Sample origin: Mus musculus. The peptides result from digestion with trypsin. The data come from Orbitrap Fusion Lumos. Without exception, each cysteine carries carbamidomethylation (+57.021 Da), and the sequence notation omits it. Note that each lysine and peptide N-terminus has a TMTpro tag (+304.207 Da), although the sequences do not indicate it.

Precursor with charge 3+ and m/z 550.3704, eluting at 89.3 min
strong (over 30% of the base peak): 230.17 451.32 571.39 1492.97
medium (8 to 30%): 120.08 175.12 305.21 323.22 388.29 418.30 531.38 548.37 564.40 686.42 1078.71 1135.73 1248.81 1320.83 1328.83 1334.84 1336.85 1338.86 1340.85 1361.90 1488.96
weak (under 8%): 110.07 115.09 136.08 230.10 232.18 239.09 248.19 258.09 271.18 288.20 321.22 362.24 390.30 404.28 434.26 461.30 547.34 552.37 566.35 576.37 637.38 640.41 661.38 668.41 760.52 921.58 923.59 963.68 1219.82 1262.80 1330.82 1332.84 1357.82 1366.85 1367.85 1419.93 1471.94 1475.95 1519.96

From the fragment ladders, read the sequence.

The precursor at m/z 550.3704, charge 3+, has a neutral mass of 1648.089 Da.

In the y series, reading runs from the C-terminus and begins at water plus a proton (19.018):
y1 175.12: +156.10 = R
y2 288.20: +113.08 = L/I
y? 571.39: +283.19 = a gap of unknown composition
y? 686.42: +115.03 = D
What remains between the final y ion and the whole peptide (MH+)? 962.68 = a gap of unknown composition

b ladder, read from the N-terminal end, beginning with a proton (1.007):
b1 418.30: +417.29 = L/I with the terminal +304.21
b2 531.38: +113.08 = L/I
b3 963.68: +432.30 = K(+304.21)
b4 1078.71: +115.03 = D
b5 1135.73: +57.02 = G
b6 1248.81: +113.08 = L/I
b7 1361.90: +113.09 = L/I
Step from the last b ion to MH+ less water: 269.19 = a gap (could be L/I + R, in either order)

The spectrum matches LIKDGLIIR, whose calculated mass is 1648.090 Da. Telling L from I takes more than these masses.

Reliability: 99%
Labelled peaks: [(175.12, "y1"), (271.18, "y2-17"), (288.20, "y2"), (305.21, "tag ion"), (390.30, "a1"), (418.30, "b1"), (531.38, "b2"), (571.39, "y5"), (668.41, "y6-18"), (686.42, "y6"), (963.68, "b3"), (1078.71, "b4"), (1135.73, "b5"), (1248.81, "b6"), (1361.90, "b7")]